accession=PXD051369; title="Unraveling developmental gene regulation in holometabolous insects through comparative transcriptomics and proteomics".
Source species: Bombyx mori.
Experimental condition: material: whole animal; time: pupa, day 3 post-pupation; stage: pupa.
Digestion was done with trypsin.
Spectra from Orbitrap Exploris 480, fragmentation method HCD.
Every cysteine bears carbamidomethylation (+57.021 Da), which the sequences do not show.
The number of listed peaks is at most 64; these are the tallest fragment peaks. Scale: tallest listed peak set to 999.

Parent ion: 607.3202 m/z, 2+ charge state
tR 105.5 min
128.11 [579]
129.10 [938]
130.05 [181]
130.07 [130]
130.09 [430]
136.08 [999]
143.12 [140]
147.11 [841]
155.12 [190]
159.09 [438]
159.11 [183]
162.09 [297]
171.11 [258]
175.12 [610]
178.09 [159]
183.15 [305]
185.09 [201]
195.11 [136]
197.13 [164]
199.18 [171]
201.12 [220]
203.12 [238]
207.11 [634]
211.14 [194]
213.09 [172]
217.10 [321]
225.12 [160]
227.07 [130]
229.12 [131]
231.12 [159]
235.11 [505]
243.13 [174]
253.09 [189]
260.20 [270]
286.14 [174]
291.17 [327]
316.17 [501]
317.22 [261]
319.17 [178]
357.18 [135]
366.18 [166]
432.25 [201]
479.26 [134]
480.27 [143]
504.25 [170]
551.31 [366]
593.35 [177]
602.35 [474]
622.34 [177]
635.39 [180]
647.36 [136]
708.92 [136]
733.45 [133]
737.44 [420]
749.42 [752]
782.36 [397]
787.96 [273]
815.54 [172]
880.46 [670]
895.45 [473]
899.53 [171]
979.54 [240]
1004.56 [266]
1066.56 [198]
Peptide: FSVMFGLDAVK 99%
Mods: none | Calculated mass: 1212.6213 Da | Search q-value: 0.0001 | Order taken from the database: G6-L7, A9-V10
Explained peaks:
m/z 129.10: y1-H2O
m/z 130.09: y1-NH3
m/z 147.11: y1
m/z 207.11: a2
m/z 217.10: b2-H2O
m/z 235.11: b2
m/z 286.14: internal-GLD
m/z 316.17: b3-H2O
m/z 317.22: y3
m/z 357.18: internal-GLDA
m/z 432.25: y4
m/z 602.35: y6
m/z 749.42: y7
m/z 880.46: y8
m/z 979.54: y9
m/z 1066.56: y10